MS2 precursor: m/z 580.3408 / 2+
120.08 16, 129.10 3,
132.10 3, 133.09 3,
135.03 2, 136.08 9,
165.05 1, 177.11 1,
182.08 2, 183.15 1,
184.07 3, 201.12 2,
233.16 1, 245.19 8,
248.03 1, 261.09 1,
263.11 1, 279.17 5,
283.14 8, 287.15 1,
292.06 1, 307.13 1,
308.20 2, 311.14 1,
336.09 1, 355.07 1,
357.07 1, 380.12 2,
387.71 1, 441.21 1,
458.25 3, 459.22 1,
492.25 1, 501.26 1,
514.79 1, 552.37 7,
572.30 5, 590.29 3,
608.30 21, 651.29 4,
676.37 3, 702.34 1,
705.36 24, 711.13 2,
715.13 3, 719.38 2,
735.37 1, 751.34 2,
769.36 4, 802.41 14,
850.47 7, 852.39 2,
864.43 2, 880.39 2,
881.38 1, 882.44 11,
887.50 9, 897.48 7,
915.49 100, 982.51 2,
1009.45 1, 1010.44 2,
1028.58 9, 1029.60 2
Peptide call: KSFSSAPPLIL (prob. 0.99)
PTMs: none | Calculated monoisotopic mass: 1158.6649 Da | Matched intensity: 66% | Cleavages seen: 5 of 10 | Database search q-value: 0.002 | From protein: Protein AF-9 (MLLT3, P42568) | Residues: 308-318 | Taxon: Homo sapiens | Order taken from the database: K1-A6
What each peak is: 915.49 (b9+); 705.36 (b7+); 608.30 (b6+); 120.08 (Imm-F); 802.41 (b8+); 1028.58 (b10+); 887.50 (a9+); 245.19 (y2+); 552.37 (y5+); 897.48 (b9-H2O+); 458.25 (b9++); 590.29 (b6-H2O+); 132.10 (y1+); 308.20 (internal PPL); 514.79 (b10++)

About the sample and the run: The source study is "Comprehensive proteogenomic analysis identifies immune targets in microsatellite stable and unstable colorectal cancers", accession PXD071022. This sample is of Homo sapiens origin. Experimental condition: material: primary tumor tissue (colon); clinical group: colorectal adenocarcinoma; extract: HLA class I peptides (W6/32 immunoprecipitation). Note that the peptides were measured with no protease digestion. The peptides were measured on Orbitrap Ascend.